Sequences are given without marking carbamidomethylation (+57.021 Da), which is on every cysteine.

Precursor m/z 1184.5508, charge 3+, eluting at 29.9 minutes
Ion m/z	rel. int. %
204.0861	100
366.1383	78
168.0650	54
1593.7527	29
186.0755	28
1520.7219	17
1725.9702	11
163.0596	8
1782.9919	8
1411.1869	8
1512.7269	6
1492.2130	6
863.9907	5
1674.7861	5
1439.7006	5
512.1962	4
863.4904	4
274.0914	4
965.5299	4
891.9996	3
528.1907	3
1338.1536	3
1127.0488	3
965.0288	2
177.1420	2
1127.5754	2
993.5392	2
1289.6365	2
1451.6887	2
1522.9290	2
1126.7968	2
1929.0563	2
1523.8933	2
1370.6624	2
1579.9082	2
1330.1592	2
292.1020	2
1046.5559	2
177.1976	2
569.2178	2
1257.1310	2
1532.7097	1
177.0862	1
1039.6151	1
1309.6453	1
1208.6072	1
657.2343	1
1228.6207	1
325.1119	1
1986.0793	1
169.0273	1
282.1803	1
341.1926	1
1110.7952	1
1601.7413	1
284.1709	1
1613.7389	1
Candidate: unassigned
Observed mass: 3550.631 Da

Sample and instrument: Proteins digested either in solution (ISD) or by protein aggregation capture (PAC); optional plasma pretreatments coded SMSC and RPR; LC-MS/MS proteomics. The protease here was trypsin. MS/MS fragmentation: HCD.